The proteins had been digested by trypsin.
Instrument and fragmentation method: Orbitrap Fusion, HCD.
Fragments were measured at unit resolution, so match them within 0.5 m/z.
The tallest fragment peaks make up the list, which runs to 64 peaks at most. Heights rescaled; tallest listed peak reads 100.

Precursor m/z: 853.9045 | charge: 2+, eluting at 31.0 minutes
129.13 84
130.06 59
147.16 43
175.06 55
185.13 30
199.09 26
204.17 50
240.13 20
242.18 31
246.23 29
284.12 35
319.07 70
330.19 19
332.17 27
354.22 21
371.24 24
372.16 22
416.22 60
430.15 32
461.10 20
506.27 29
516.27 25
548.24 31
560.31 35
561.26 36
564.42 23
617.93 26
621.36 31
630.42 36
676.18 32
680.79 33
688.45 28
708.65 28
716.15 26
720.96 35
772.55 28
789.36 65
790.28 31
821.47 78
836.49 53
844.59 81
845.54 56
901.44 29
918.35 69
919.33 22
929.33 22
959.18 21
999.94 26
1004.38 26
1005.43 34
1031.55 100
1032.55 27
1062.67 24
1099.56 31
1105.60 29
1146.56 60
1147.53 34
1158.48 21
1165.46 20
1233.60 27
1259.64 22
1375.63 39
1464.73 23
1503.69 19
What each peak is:
147.16	y1+ +K
676.18	y6+
789.36	y7+ +L
1464.73	y13+
716.15	b6+
918.35	b8+ +DS
1031.55	b9+ +L
129.13	y1-H2O+
772.55	y7-NH3+
354.22	b3-H2O+
901.44	b8-NH3+
688.45	a6+
560.31	y10++ or a5+
844.59	parent-H2O++
790.28	y7+ 13C
919.33	b8+ 13C
1032.55	b9+ 13C
Possible identities: {"Q[Deamidated]LEESQDSLSEELAK": "fair, 70%", "QLEESQ[Deamidated]DSLSEELAK": "speculative, 20%"}